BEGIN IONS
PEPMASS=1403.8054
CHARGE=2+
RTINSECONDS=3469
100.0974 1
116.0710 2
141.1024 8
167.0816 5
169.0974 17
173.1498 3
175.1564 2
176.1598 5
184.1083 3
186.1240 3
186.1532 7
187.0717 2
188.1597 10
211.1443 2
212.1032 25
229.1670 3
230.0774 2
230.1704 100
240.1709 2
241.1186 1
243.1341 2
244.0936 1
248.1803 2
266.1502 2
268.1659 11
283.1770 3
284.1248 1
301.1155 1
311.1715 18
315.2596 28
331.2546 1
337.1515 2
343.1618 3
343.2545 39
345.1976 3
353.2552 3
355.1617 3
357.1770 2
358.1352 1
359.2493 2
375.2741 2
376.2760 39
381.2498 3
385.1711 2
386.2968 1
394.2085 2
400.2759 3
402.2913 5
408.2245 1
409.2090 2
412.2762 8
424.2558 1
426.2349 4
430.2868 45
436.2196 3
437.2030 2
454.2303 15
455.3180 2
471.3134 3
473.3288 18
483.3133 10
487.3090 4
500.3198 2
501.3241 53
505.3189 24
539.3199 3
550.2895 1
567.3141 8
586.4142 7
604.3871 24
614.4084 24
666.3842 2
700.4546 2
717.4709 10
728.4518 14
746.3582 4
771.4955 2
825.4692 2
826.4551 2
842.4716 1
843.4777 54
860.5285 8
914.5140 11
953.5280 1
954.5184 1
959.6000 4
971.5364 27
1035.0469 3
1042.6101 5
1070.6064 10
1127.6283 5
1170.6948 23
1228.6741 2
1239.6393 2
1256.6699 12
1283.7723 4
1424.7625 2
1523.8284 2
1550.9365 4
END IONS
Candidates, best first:
#1 [+229.1629]-ISAINDAGVGEPAVIPNVE[+14.0157]IVEK[+229.1629] (90%)
Formula: C120[13C]8H214N28[15N]2O39
Calculated mass: 2805.5894 Da
Precursor mass error: +2.5 ppm
Bond coverage: 20 of 22
Taxon: Mus musculus
Observed mass: 2805.596 Da
Order taken from the database: P12-A13, P16-N17
What each peak is:
141.10 → internal PA-CO
169.10 → internal PA
184.11 → internal PN-CO
187.07 → internal DA
211.14 → internal IP
212.10 → internal PN
230.08 → internal ND
230.17 → cleaved tag
243.13 → internal VE[+14.0157]
244.09 → internal DAG
268.17 → internal PAV
284.12 → internal GEP
301.12 → internal NDA
311.17 → internal PNV
315.26 → a1
343.16 → internal IND
343.25 → b1
355.16 → internal GEPA
357.18 → internal NVE[+14.0157]
358.14 → internal NDAG
359.25 → y1-NH3
376.28 → y1
381.25 → internal PAVI
402.29 → a2
412.28 → b2-H2O
424.26 → internal VIPN
430.29 → b2
454.23 → internal PNVE[+14.0157]
473.33 → a3
483.31 → b3-H2O
487.31 → y2-H2O
501.32 → b3
505.32 → y2
567.31 → internal PNVE[+14.0157]I
586.41 → a4
604.39 → y3
614.41 → b4
666.38 → internal PNVE[+14.0157]IV
700.45 → a5
717.47 → y4
728.45 → b5
825.47 → b6-H2O
826.46 → b6-NH3
843.48 → b6
860.53 → y5
914.51 → b7
953.53 → b8-H2O
954.52 → b8-NH3
959.60 → y6
971.54 → b8
1042.61 → a9
1070.61 → b9
1127.63 → b10
1170.69 → y8
1228.67 → a11
1239.64 → b11-NH3
1256.67 → b11
1283.77 → y9
1424.76 → b13
1523.83 → b14
1550.94 → y12

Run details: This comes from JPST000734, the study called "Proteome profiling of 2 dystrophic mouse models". Species: Mus musculus. Conditions of this sample: strain: C57BL/6 background; material: tibialis anterior muscle; health: mixed: healthy and Duchenne muscular dystrophy models; multiplexed genotypes: wild type, mdx, mdx52 (3 mice each); fraction: IEF fraction 28. enzyme=trypsin. The spectra come from Q Exactive, and fragmentation was by HCD.